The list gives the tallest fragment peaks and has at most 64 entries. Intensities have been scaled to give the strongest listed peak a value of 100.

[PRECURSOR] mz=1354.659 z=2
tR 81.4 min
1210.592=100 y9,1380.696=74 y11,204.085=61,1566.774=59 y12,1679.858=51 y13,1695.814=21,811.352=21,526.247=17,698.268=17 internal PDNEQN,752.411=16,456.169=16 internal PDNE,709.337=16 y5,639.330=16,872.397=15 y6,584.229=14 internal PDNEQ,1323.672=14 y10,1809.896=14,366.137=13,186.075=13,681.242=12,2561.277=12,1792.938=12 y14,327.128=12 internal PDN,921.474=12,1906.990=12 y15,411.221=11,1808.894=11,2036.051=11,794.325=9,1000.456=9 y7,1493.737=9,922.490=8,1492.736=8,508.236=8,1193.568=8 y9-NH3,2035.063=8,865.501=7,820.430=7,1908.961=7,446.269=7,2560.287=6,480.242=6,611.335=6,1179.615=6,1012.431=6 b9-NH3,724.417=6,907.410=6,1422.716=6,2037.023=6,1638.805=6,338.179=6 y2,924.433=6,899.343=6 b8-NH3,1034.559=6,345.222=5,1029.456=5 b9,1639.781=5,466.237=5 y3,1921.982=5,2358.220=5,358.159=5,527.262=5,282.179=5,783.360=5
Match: FAPDNEQNILWGLPLQYGWQYR [90%]
Mods: none
Theoretical neutral mass: 2707.3183 Da
Intensity explained: 51%
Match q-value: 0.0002
Protein match: Protein LEG1 homolog (LEG1, Q6P5S2)
Protein's organism: Homo sapiens
Measured neutral mass: 2707.303 Da
Order not shown by the fragments: F1-Q7, P14-L15, G18-W19, Y21-R22

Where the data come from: The origin of the sample is Homo sapiens. Conditions of this sample: material: saliva. The digesting enzyme was trypsin. The instrument was Q Exactive, and the fragmentation method was HCD.